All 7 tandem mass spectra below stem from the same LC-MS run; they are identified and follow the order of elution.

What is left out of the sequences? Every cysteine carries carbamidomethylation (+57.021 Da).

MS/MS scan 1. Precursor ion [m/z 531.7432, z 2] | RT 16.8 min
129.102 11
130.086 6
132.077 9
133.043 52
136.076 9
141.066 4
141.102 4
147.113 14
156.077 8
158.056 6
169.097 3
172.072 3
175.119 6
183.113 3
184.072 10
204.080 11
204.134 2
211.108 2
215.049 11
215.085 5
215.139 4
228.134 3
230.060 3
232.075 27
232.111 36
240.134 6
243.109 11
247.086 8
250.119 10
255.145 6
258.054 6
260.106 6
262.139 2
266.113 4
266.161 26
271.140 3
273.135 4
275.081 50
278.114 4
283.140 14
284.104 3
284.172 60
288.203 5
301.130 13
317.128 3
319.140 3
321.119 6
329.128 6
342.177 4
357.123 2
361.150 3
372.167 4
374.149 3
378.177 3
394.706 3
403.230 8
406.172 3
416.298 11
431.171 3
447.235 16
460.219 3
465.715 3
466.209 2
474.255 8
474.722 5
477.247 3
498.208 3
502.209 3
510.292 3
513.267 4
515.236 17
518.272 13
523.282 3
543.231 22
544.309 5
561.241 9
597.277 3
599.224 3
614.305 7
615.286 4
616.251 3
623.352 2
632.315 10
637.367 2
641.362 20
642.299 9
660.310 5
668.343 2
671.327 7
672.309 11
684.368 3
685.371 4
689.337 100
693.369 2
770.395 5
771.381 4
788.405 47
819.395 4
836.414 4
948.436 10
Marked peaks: y1 at 147.113, y2 at 284.172, y3 at 447.235, y4 at 518.272, y5 at 632.315, y6 at 689.337, y7 at 788.405, y7++ at 394.706, y8 at 948.436, y8++ at 474.722, b2 at 275.081, b3 at 374.149, b4 at 431.171, b6 at 616.251, y1-H2O at 129.102, y1-NH3 at 130.086, y2-H2O at 266.161, y5-NH3 at 615.286, y6-NH3 at 672.309, y7-NH3 at 771.381, y8-NH3++ at 466.209, b6-NH3 at 599.224, a2 at 247.086, internal GN at 172.072, internal CV-CO at 232.111, internal GNA at 243.109, internal CV at 260.106, internal VGN at 271.140, internal YH-CO at 273.135, internal YH at 301.130, internal CVG at 317.128, internal VGNA at 342.177, internal AYH at 372.167, internal GNAY at 406.172, Imm-C(cam) at 133.043, Imm-Y at 136.076
Suggested sequence: [Carbamyl]-ACVGNAYHK (99%)

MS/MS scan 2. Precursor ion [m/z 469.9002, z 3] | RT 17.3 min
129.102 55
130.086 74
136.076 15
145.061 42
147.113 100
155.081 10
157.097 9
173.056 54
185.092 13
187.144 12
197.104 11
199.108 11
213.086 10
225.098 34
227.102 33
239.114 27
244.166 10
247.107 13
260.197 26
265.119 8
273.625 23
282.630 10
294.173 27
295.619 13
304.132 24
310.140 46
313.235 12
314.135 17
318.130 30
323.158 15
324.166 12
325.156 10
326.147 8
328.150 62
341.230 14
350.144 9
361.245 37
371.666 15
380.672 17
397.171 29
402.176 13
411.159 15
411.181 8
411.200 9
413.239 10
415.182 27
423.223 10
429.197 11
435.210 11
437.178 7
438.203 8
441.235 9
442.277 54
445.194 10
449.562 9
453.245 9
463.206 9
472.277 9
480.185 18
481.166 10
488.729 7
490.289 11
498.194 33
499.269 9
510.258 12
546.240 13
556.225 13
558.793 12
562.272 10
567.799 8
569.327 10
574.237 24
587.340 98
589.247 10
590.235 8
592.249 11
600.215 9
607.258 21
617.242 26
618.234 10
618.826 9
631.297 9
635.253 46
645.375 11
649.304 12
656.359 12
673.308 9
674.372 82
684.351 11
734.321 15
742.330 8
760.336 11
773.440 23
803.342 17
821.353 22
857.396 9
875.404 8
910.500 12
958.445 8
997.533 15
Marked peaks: y1 at 147.113, y2 at 260.197, y3 at 361.245, y4 at 490.289, y5 at 587.340, y5++ at 294.173, y6 at 674.372, y7 at 773.440, y8 at 910.500, y9 at 997.533, y9++ at 499.269, y10++ at 567.799, b1 at 173.056, b3 at 411.159, b4 at 498.194, b5 at 635.253, b5++ at 318.130, b6 at 734.321, b7 at 821.353, b7++ at 411.181, b11++ at 631.297, y1-H2O at 129.102, y1-NH3 at 130.086, y4-H2O at 472.277, y5-H2O at 569.327, y6-H2O at 656.359, y10-H2O++ at 558.793, b4-H2O at 480.185, b5-H2O at 617.242, b7-H2O at 803.342, b7-H2O++ at 402.176, a1 at 145.061, a5 at 607.258, internal SP-CO at 157.097, internal SP at 185.092, internal HS-CO at 197.104, internal PE-CO at 199.108, internal HS at 225.098, internal PE at 227.102, internal TH at 239.114, internal PET-H2O at 310.140, internal SPE at 314.135, internal SHV at 324.166, internal THS at 326.147, internal PET at 328.150, internal SHVS at 411.200, internal SPET at 415.182, internal PETI at 441.235, internal THSH at 463.206
Suggested sequence: [Carbamyl]-ETHSHVSPETIK (99%)

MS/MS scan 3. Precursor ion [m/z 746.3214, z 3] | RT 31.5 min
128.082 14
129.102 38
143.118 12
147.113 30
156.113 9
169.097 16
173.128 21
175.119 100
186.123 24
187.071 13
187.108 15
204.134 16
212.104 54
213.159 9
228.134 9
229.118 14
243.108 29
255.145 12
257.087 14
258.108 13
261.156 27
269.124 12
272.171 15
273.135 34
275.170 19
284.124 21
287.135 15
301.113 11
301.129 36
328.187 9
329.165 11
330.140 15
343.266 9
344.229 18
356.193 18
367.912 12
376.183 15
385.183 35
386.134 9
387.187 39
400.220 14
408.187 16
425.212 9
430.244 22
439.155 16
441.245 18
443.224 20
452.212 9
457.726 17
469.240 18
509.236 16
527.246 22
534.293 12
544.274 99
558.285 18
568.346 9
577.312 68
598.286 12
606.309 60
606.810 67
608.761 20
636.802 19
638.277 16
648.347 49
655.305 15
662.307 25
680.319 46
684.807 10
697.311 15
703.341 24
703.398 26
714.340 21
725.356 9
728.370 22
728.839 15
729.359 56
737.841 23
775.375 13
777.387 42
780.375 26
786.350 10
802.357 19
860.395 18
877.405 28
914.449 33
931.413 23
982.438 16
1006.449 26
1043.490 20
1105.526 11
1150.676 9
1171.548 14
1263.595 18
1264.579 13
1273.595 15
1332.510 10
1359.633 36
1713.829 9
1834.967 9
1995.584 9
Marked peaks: y1 at 175.119, y5 at 577.312, y6 at 648.347, y7 at 777.387, y8 at 914.449, y8++ at 457.726, y9 at 1043.490, y10 at 1171.548, y11++ at 636.802, y12 at 1359.633, y12++ at 680.319, y14++ at 780.375, y15++ at 860.395, b3-H2O at 257.087, internal GGGE at 301.113
Suggested sequence: [Carbamyl]-SSGGGECTVSTQEHEAPGTFR (99%)

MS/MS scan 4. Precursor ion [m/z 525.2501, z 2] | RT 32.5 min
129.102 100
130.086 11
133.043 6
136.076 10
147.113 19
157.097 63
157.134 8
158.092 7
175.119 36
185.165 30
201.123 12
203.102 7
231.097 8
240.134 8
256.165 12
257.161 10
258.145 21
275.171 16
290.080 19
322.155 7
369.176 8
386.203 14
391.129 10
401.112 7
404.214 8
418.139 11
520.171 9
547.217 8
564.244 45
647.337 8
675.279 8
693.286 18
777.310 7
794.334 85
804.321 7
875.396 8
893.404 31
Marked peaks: y1 at 147.113, y2 at 275.171, y3 at 404.214, y4 at 564.244, y5 at 693.286, y6 at 794.334, y7 at 893.404, b1 at 157.097, b2 at 256.165, y1-NH3 at 130.086, y2-H2O at 257.161, y2-NH3 at 258.145, y3-H2O at 386.203, y4-NH3 at 547.217, y5-H2O at 675.279, y6-NH3 at 777.310, y7-H2O at 875.396, a1 at 129.102, internal VT at 201.123, internal TE-CO at 203.102, internal TE at 231.097, internal EC at 290.080, internal TEC at 391.129, internal CEQ at 418.139, internal TECE at 520.171, Imm-C(cam) at 133.043
Suggested sequence: [Carbamyl]-LVTECEQK (99%)

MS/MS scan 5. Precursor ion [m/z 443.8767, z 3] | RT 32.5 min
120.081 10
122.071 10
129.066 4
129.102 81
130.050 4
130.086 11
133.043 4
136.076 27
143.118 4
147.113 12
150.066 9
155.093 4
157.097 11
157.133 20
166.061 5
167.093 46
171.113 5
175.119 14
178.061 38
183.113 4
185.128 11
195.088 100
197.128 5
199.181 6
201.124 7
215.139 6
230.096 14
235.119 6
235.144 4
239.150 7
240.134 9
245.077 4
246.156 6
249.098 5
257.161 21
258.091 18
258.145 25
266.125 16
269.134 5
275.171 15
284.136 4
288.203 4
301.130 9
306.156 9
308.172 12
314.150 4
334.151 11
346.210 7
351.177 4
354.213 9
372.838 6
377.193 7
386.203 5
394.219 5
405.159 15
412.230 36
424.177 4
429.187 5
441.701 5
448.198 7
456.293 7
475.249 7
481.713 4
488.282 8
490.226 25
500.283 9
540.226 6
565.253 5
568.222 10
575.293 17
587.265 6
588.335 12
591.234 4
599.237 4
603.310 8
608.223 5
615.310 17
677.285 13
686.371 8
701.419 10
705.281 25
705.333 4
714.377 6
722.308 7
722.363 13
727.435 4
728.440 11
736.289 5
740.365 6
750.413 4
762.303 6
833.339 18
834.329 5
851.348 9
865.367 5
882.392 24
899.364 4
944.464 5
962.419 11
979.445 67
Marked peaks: y1 at 147.113, y2 at 275.171, y3 at 412.230, y4 at 575.293, y5 at 722.363, y6 at 882.392, y6++ at 441.701, y7 at 979.445, y7++ at 490.226, y8+++ at 372.838, y9++ at 587.265, b1 at 157.097, b3 at 351.177, y1-NH3 at 130.086, y2-H2O at 257.161, y2-NH3 at 258.145, y3-H2O at 394.219, y5-NH3 at 705.333, y6-NH3 at 865.367, y7-NH3 at 962.419, y7-NH3++ at 481.713, a1 at 129.102, internal PCF at 405.159, internal YHQ at 429.187, internal FYH at 448.198, internal PCFY at 568.222, internal PCFYH at 705.281, internal PCFYHQ at 833.339, Imm-F at 120.081, Imm-C(cam) at 133.043, Imm-Y at 136.076
Suggested sequence: [Carbamyl]-LGHPCFYHQK (99%)

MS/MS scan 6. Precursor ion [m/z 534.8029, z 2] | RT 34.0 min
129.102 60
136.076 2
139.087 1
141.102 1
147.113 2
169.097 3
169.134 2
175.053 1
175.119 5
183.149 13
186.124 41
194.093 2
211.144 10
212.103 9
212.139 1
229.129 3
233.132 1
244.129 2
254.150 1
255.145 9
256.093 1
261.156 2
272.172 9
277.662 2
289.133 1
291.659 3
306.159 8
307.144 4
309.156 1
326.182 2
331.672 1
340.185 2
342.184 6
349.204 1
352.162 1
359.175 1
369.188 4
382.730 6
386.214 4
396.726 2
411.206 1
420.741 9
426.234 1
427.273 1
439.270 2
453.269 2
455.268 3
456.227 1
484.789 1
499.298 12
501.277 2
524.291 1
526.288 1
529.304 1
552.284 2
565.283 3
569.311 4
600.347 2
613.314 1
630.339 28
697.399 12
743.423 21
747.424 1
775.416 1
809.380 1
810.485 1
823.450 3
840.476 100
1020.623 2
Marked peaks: y1 at 175.119, y2 at 272.172, y3 at 386.214, y4 at 499.298, y5 at 630.339, y6 at 743.423, y7 at 840.476, y7++ at 420.741, y8++ at 484.789, b2 at 229.129, b3 at 326.182, b4 at 439.270, y2-NH3 at 255.145, y3-NH3 at 369.188, y5-NH3 at 613.314, y7-NH3 at 823.450, b2-NH3 at 212.103, b3-NH3 at 309.156, p-NH3++ at 526.288, internal PL-CO at 183.149, internal PL at 211.144, internal PLM at 342.184, internal MLN at 359.175, internal PLML at 455.268, internal MLNP at 456.227, internal PLMLN at 569.311
Suggested sequence: [Carbamyl]-GKPLMLNPR (99%)

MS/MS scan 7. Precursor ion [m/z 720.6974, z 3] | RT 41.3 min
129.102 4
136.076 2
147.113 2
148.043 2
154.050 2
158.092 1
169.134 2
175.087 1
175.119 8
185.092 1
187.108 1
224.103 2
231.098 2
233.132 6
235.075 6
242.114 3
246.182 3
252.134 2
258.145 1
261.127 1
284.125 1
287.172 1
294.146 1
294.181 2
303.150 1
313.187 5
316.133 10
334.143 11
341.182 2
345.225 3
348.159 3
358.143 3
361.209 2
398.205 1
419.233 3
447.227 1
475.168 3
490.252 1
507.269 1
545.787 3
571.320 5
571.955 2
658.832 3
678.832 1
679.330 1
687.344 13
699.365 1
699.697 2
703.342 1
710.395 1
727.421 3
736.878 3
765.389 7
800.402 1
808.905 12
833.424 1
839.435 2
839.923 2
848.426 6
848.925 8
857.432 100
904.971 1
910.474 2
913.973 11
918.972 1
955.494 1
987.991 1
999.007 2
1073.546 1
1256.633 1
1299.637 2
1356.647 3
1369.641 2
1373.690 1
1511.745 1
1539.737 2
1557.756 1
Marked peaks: y1 at 175.119, y3 at 345.225, y5 at 571.320, y6 at 727.421, y9++ at 545.787, y11++ at 658.832, y12 at 1373.690, y12++ at 687.344, y13++ at 736.878, y14++ at 765.389, y15++ at 808.905, y16++ at 857.432, y17++ at 913.973, b2 at 187.108, b3 at 334.143, b4 at 447.227, y1-NH3 at 158.092, y6-NH3 at 710.395, y7-NH3 at 839.435, y8-NH3 at 910.474, y9-NH3 at 1073.546, y11-NH3 at 1299.637, y12-NH3 at 1356.647, y12-NH3++ at 678.832, y16-H2O++ at 848.426, y16-NH3++ at 848.925, y17-H2O++ at 904.971, b3-H2O at 316.133, a4 at 419.233, p-CH4SO+++ at 699.365, internal PS at 185.092, internal PSG-H2O at 224.103, internal M[Oxidation]L-CO at 233.132, internal SM[Oxidation] at 235.075, internal PSG at 242.114, internal M[Oxidation]L at 261.127, internal GPE at 284.125, internal PSGV at 341.182, internal SM[Oxidation]L at 348.159, internal PSGVG at 398.205, Imm-Y at 136.076, y12-NH3++ isotope at 679.330, p-CH4SO+++ isotope at 699.697
Suggested sequence: VSM[Oxidation]LPSGVGPEYAERPEVAR (99%)

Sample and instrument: The specimen is from Homo sapiens. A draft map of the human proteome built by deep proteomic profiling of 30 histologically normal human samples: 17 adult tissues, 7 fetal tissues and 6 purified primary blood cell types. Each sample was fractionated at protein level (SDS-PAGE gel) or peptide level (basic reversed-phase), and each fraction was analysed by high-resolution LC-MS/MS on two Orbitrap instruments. The sample: clinical group: histologically normal; time: adult; material: CD4+ T cells; extract: basic reversed-phase peptide fractionation; method: basic reversed-phase fractionation, LTQ Orbitrap Elite; fraction: 09. Proteins were digested with trypsin. These are HCD spectra.